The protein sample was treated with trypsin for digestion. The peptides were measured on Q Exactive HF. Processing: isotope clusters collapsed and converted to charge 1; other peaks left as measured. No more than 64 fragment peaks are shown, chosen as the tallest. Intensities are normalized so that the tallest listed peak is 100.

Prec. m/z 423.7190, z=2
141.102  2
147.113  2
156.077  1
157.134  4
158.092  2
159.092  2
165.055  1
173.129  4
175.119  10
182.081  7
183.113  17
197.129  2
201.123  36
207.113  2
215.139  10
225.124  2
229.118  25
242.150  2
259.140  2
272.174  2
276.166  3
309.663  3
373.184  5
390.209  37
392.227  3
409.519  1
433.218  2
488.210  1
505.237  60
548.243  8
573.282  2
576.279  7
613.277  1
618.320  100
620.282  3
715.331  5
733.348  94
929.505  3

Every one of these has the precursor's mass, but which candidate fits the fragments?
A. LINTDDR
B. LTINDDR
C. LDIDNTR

LDIDNTR, candidate C.

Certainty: 99%
Labelled peaks:
158.092,y1-NH3
175.119,y1
201.123,a2
229.118,b2
259.140,y2-NH3
276.166,y2
309.663,y5^2
373.184,y3-NH3
390.209,y3
488.210,y4-NH3
505.237,y4
618.320,y5
715.331,y6-H2O
733.348,y6